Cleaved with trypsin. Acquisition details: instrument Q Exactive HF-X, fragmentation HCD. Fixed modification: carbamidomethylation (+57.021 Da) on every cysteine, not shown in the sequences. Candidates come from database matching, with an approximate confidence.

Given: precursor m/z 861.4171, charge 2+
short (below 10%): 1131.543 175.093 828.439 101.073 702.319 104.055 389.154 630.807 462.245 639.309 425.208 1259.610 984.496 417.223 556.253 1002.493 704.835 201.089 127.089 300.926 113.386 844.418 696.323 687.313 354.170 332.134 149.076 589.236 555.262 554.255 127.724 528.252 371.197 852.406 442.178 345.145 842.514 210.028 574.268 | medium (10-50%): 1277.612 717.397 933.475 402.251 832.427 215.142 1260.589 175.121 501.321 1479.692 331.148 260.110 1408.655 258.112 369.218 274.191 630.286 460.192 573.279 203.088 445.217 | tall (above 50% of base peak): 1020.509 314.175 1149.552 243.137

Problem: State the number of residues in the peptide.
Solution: 15 residues.

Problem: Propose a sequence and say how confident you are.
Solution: LEAMQESTDSEVQVR - 99%

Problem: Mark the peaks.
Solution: 101.073 immonium Q | 104.055 immonium M | 175.093 AM-CO internal | 175.121 y1 | 201.089 EA internal | 203.088 AM internal | 215.142 a2 | 243.137 b2 | 258.112 QE internal | 260.110 MQ internal | 274.191 y2 | 314.175 b3 | 331.148 AMQ internal | 332.134 EAM internal | 345.145 QES internal | 389.154 MQE internal | 402.251 y3 | 417.223 a4 | 445.217 b4 | 460.192 EAMQ internal | 501.321 y4 | 555.262 b5-H2O | 556.253 b5-NH3 | 573.279 b5 | 639.309 y11(2+) | 696.323 y12-NH3(2+) | 702.319 b6 | 704.835 y12(2+) | 717.397 y6 | 832.427 y7 | 852.406 parent-H2O(2+) | 933.475 y8 | 1002.493 y9-H2O | 1020.509 y9 | 1131.543 y10-H2O | 1149.552 y10 | 1259.610 y11-H2O | 1260.589 y11-NH3 | 1277.612 y11 | 1408.655 y12 | 1479.692 y13

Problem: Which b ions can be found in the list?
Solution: b2, b3, b4, b5 and b6.